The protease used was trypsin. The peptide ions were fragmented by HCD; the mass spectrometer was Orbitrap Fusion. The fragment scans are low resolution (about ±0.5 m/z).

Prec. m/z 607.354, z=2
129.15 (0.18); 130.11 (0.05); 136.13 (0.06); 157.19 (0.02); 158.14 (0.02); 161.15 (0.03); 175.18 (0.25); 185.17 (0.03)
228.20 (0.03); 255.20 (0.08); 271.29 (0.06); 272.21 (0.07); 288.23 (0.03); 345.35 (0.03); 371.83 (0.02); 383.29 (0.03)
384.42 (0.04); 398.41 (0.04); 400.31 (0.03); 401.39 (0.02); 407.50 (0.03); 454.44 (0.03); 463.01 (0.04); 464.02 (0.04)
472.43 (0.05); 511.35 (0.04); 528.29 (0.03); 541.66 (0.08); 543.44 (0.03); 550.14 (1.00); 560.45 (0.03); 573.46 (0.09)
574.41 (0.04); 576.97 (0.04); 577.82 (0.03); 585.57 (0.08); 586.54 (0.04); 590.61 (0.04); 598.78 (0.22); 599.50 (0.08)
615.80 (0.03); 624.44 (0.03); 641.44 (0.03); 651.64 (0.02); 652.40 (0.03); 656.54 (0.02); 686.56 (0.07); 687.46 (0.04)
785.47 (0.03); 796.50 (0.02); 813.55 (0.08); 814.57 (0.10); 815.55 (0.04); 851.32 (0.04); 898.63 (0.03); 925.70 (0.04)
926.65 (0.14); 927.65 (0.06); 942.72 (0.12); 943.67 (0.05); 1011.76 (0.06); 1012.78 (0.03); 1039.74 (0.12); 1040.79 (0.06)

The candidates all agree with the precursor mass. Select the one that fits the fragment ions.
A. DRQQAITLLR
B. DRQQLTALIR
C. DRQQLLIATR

B (DRQQLTALIR). Tally of matched b and y ions: 17 for A, 19 for B and 12 for C.

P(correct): 0.99
Marked peaks: 157.19 -> y1-H2O, 175.18 -> y1, 255.20 -> b2-NH3, 271.29 -> y2-NH3, 272.21 -> b2, 288.23 -> y2, 383.29 -> b3-NH3, 384.42 -> y3-NH3, 400.31 -> b3, 401.39 -> y3, 454.44 -> y4-H2O, 472.43 -> y4, 511.35 -> b4-NH3, 528.29 -> b4, 550.14 -> y9++, 573.46 -> y5, 574.41 -> y5 isotope, 598.78 -> parent-H2O++, 624.44 -> b5-NH3, 641.44 -> b5, 686.56 -> y6, 813.55 -> b7, 814.57 -> y7, 815.55 -> y7 isotope, 898.63 -> a8, 925.70 -> y8-NH3, 926.65 -> b8, 927.65 -> b8 isotope, 942.72 -> y8, 943.67 -> y8 isotope, 1039.74 -> b9, 1040.79 -> b9 isotope